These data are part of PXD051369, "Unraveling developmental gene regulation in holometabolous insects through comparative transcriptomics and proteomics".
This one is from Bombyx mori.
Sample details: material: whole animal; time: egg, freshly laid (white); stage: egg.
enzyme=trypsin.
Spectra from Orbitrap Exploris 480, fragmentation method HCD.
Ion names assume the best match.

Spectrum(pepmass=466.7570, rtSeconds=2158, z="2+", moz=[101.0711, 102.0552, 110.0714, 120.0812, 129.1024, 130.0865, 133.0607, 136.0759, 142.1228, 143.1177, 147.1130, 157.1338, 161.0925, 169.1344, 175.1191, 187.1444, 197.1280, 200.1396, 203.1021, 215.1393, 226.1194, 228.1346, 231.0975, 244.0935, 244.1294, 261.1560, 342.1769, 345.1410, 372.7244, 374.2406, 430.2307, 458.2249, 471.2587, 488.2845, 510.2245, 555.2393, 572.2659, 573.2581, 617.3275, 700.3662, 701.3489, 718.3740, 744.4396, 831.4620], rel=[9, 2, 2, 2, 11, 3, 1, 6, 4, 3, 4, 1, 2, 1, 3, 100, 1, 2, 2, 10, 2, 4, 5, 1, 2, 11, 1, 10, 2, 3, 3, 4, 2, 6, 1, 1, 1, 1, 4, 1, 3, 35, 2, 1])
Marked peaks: 147.1130 -> y1 +K, 261.1560 -> y2 +N, 374.2406 -> y3 +L, 488.2845 -> y4 +N, 617.3275 -> y5 +E, 718.3740 -> y6 +T, 831.4620 -> y7 +I, 215.1393 -> b2 +TI, 129.1024 -> y1-H2O, 130.0865 -> y1-NH3, 244.1294 -> y2-NH3, 471.2587 -> y4-NH3, 700.3662 -> y6-H2O, 701.3489 -> y6-NH3, 197.1280 -> b2-H2O, 187.1444 -> a2, 200.1396 -> NL-CO internal, 203.1021 -> TE-CO internal, 228.1346 -> NL internal, 231.0975 -> TE internal, 244.0935 -> EN internal, 342.1769 -> NLN internal, 345.1410 -> TEN internal, 458.2249 -> ITEN internal, 102.0552 -> immonium E
Sequence: TITENLNK
Confidence: very high, 99%
Calculated mass: 931.4975 Da
Error: +2.1 ppm
Explained intensity: 83%
Backbone bonds with an ion: 7 of 7
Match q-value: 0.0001
Protein: Ribonucleoside-diphosphate reductase (101741714, A0A8R2ALM6)
Protein positions: 479-486
Organism: Bombyx mori
Precursor neutral mass: 931.499 Da